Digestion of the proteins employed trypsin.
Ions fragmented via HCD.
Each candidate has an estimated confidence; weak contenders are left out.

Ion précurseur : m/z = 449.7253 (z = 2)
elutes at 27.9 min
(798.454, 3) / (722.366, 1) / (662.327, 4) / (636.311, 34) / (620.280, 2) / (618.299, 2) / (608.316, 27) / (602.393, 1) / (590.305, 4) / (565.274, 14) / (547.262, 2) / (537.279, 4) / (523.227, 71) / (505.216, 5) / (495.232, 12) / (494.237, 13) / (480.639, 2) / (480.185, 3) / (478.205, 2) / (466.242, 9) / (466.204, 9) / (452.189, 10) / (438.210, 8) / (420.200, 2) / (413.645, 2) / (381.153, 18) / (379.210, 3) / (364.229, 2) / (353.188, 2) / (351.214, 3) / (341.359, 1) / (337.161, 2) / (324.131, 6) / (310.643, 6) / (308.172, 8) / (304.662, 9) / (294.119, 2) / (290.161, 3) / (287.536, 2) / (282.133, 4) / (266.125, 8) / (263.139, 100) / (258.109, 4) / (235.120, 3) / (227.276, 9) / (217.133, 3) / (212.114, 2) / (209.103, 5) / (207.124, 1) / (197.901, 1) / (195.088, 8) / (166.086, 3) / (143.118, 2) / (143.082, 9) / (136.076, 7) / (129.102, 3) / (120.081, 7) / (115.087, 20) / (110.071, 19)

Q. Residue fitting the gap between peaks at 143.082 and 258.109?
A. The spacing comes out at 115.027. That corresponds to aspartate (D), residue mass 115.027.

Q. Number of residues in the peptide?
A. The peptide has 9 residues.

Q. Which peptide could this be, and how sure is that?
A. AADAHGIPF 0.98

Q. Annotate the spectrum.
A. 110.071 immonium H; 115.087 a(2); 120.081 immonium F; 143.082 b(2); 166.086 y(1); 195.088 int HG; 209.103 int AH; 258.109 b(3); 263.139 y(2); 266.125 int AHG; 308.172 int HGI; 324.131 int DAH; 379.210 int AHGI; 381.153 int DAHG; 438.210 a(5); 466.204 b(5); 495.232 a(6); 505.216 b(6)-H2O; 523.227 b(6); 608.316 a(7); 618.299 b(7)-H2O; 636.311 b(7)

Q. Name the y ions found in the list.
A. y1 and y2.